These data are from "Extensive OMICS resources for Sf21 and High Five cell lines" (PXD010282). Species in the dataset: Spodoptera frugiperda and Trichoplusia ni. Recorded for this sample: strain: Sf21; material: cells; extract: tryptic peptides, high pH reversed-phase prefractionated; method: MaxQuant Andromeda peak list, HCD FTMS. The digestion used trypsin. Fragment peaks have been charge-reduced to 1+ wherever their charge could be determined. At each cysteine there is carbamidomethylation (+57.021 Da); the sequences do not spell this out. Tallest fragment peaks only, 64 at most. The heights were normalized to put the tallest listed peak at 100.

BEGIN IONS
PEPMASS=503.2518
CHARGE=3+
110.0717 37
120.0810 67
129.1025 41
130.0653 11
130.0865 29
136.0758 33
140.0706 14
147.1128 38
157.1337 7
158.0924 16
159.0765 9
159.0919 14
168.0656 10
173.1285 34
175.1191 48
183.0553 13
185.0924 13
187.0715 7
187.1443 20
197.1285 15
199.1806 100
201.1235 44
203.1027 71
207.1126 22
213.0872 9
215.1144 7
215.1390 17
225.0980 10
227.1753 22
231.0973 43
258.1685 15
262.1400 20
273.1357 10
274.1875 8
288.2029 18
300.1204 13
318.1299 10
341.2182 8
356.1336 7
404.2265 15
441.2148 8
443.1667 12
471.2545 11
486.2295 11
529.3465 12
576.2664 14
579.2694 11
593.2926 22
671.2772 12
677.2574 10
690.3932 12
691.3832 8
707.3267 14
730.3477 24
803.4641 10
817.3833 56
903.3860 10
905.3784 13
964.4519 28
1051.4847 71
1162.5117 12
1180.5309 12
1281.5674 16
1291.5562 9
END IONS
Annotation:
* 147.1128 = y1 +K
* 262.1400 = y2 +D
* 593.2926 = y4 +W[Dioxidation]L
* 730.3477 = y5 +H
* 817.3833 = y6 +S
* 964.4519 = y7 +F
* 1051.4847 = y8 +S
* 1180.5309 = y9 +E
* 1281.5674 = y10 +T
* 227.1753 = b2 +IL
* 129.1025 = y1-H2O
* 130.0865 = y1-NH3
* 576.2664 = y4-NH3
* 1162.5117 = y9-H2O
* 199.1806 = a2
* 187.1443 = internal LT-CO
* 197.1285 = internal LT-H2O
* 203.1027 = internal TE-CO
* 213.0872 = internal TE-H2O
* 215.1390 = internal LT
* 225.0980 = internal SH
* 231.0973 = internal TE
* 300.1204 = internal TES-H2O
* 318.1299 = internal TES
* 356.1336 = internal HW[Dioxidation]
* 443.1667 = internal SHW[Dioxidation]
* 110.0717 = imm. H
* 120.0810 = imm. F
* 159.0919 = imm. W
Putative peptide: ILTESFSHW[Dioxidation]LDK
How sure: highly likely
Alternative assignments: none in contention
Mods: dioxidation on W9
Chemical formula: C69H102N16O22
Calculated monoisotopic mass: 1506.7355 Da
Error: -1.3 ppm
Matched intensity: 62%
Bond coverage: 9 of 11
Protein match: Cysteine-rich with EGF-like domain protein 2 (LOC126911459, A0A9R0DVU5)
Observed mass: 1506.734 Da
Stretches of unproven order: W9-L10